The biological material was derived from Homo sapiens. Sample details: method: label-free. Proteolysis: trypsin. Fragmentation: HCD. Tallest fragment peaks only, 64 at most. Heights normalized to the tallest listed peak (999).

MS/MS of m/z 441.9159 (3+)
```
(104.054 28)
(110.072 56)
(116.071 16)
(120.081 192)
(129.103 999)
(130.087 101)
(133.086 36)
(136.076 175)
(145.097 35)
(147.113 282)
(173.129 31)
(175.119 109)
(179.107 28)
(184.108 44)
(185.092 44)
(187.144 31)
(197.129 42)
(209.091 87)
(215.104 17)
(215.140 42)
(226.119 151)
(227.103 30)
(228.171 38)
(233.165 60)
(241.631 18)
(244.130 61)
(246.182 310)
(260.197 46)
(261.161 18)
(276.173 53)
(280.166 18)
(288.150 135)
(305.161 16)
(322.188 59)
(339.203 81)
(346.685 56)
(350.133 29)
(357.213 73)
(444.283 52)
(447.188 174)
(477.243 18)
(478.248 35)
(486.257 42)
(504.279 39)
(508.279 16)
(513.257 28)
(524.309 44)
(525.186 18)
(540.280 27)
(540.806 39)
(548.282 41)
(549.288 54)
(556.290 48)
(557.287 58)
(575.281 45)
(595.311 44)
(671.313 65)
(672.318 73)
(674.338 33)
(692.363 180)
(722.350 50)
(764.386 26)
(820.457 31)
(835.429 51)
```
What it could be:
1) DKLFKPSFDVK (prob. 0.99)
Mods: none
Chemical formula: C63H98N14O17
Calculated mass: 1322.7234 Da
Precursor mass error: +1.8 ppm
Share of listed intensity explained: 59%
Backbone bonds with an ion: 8 of 10
Residues the ladder does not order: D1-K2, F8-D9
Peak labels: imm(F) (120.08) | y1-H2O (129.10) | y1-NH3 (130.09) | y1 (147.11) | b2-H2O (226.12) | b2-NH3 (227.10) | y2-H2O (228.17) | b2 (244.13) | y2 (246.18) | b3-H2O (339.20) | y6(2+) (346.69) | int SFD (350.13) | b3 (357.21) | int PSFD (447.19) | b4 (504.28) | y4 (508.28) | y9(2+) (540.81) | y5 (595.31) | y6 (692.36) | y7 (820.46)